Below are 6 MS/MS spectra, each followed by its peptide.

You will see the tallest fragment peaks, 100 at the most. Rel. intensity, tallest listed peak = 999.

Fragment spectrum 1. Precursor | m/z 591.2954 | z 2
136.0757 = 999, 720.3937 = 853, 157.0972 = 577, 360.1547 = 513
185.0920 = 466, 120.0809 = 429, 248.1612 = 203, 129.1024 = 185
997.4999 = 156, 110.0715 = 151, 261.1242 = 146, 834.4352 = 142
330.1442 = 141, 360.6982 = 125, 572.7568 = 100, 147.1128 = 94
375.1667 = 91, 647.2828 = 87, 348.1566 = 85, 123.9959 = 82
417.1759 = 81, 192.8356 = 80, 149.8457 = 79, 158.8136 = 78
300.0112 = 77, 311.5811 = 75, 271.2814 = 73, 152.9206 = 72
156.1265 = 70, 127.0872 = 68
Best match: SPYNPFDLTK (0.99)
Explained peaks:
147.1128: y1
248.1612: y2
720.3937: y6
360.6982: y6^2
834.4352: y7
997.4999: y8
185.0920: b2
348.1566: b3
129.1024: y1-H2O
330.1442: b3-H2O
157.0972: a2
261.1242: internal PY
360.1547: internal PFD
375.1667: internal PYN
120.0809: F immonium
136.0757: Y immonium

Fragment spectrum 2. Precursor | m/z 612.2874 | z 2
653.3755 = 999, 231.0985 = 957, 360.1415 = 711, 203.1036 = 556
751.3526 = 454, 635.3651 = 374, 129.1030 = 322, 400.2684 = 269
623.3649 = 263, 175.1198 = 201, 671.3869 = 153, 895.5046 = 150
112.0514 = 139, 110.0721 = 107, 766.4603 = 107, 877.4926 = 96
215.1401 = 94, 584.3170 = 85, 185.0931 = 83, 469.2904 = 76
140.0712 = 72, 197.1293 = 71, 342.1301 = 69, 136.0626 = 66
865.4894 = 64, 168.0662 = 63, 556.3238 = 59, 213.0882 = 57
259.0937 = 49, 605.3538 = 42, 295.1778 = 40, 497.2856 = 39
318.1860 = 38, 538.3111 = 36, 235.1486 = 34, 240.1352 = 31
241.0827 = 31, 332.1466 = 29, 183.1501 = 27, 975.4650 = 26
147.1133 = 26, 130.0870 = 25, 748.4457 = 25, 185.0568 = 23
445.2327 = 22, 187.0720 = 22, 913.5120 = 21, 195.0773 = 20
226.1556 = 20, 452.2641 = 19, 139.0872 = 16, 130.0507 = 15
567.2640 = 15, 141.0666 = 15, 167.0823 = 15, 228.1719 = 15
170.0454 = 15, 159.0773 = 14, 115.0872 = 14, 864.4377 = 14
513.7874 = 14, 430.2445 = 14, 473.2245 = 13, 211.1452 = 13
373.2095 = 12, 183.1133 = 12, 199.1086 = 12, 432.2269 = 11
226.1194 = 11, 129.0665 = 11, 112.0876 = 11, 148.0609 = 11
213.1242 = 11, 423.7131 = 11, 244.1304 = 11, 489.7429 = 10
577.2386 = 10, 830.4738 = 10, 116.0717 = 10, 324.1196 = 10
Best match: TEEIPSS[Phospho]PKR (0.99)
Explained peaks:
175.1198: y1
400.2684: y3
567.2640: y4
751.3526: y6
864.4377: y7
231.0985: b2
360.1415: b3
473.2245: b4
469.2904: y4-H3PO4
556.3238: y5-H3PO4
653.3755: y6-H3PO4
766.4603: y7-H3PO4
423.7131: y7-H2O^2
895.5046: y8-H3PO4
975.4650: y8-H2O
213.0882: b2-H2O
342.1301: b3-H2O
203.1036: a2
332.1466: a3
445.2327: a4
167.0823: internal PS-H2O
183.1501: internal IP-CO
185.0931: internal PS
211.1452: internal IP
226.1556: internal PK
241.0827: internal EE-H2O
259.0937: internal EE
577.2386: internal PSS[Phospho]PK
112.0876: R-NH3 immonium

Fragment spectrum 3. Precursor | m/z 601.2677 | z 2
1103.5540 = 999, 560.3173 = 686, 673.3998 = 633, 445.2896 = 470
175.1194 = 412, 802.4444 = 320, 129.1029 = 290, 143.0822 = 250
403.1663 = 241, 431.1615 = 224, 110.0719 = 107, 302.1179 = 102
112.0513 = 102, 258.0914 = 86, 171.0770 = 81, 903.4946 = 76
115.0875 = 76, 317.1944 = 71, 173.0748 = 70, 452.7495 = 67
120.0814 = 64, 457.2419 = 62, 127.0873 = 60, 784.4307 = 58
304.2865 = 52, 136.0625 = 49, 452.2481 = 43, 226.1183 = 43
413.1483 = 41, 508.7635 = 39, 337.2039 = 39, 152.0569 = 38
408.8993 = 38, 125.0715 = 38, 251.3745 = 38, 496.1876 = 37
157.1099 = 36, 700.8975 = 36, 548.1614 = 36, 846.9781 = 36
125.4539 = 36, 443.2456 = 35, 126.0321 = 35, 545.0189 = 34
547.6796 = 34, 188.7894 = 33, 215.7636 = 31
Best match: S[Phospho]MTEIDKAAR (0.95) or SMT[Phospho]EIDKAAR (0.05)
Too few site-determining ions to place the modification firmly.
Explained peaks for the leading candidate:
175.1194: y1
317.1944: y3
445.2896: y4
560.3173: y5
673.3998: y6
337.2039: y6^2
802.4444: y7
903.4946: y8
452.2481: y8^2
157.1099: y1-H2O
784.4307: y7-H2O
443.2456: y8-H2O^2
508.7635: y9-H2O^2
302.1179: b3-H3PO4
431.1615: b4-H3PO4
115.0875: internal AA-CO
143.0822: internal AA

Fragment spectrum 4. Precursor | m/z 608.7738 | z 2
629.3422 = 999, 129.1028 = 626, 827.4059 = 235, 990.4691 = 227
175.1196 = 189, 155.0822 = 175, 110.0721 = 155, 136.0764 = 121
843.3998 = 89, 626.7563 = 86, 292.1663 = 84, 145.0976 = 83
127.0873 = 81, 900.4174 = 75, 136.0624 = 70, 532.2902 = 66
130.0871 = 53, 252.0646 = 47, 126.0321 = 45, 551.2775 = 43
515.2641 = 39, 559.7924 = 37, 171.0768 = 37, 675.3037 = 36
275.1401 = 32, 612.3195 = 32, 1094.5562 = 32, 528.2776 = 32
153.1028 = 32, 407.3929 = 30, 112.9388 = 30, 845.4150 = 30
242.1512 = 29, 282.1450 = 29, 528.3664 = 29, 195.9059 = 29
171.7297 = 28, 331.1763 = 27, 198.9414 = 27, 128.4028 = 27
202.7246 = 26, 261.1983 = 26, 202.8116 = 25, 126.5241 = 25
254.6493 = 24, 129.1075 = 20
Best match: KYS[Phospho]EPPPYR (0.99)
Explained peaks:
175.1196: y1
532.2902: y4
629.3422: y5
292.1663: b2
515.2641: y4-NH3
612.3195: y5-NH3
827.4059: y7-H3PO4
990.4691: y8-H3PO4
275.1401: b2-NH3
559.7924: precursor-H3PO4^2
136.0764: Y immonium

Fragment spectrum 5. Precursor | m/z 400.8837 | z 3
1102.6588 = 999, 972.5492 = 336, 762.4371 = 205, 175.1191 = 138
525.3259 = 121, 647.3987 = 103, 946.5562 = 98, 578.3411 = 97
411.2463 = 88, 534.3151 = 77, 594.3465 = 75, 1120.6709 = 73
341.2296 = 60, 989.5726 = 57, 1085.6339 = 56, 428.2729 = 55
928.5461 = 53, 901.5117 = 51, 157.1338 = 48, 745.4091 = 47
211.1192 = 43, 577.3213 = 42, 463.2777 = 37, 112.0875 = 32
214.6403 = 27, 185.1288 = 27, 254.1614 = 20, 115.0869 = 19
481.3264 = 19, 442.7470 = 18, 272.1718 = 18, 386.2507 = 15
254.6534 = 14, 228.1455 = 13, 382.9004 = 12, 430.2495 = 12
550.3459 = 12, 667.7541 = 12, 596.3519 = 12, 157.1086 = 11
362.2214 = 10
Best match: LARPAS[Phospho]PPRR (0.99)
Explained peaks:
175.1191: y1
428.2729: y3
214.6403: y3^2
525.3259: y4
185.1288: b2
341.2296: b3
157.1086: y1-H2O
411.2463: y3-NH3
254.6534: y4-NH3^2
594.3465: y5-H3PO4
762.4371: y7-H3PO4
989.5726: y9-H3PO4
578.3411: b6-H3PO4
928.5461: b9-H3PO4
157.1338: a2
112.0875: R-NH3 immonium

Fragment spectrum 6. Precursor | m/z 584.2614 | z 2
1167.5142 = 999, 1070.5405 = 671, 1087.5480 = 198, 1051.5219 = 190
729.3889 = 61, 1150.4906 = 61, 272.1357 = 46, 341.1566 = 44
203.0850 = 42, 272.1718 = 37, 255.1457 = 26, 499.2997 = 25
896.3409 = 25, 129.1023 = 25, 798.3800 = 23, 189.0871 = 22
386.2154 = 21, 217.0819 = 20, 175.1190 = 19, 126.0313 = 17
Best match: RDS[Phospho]TEINPR (0.90)
Explained peaks:
175.1190: y1
272.1718: y2
386.2154: y3
499.2997: y4
729.3889: y6
272.1357: b2
255.1457: y2-NH3
341.1566: b3-H3PO4
798.3800: b7-H3PO4
1167.5142: precursor

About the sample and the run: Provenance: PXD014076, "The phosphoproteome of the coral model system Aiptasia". The sample comes from Exaiptasia diaphana. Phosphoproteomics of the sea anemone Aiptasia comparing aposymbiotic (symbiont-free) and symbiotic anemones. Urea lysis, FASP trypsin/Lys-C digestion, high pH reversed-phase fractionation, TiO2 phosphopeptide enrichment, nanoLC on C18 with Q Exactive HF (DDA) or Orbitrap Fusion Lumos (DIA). Proteins were proteolysed with trypsin. The software merged each recognised isotope cluster into one peak at charge 1.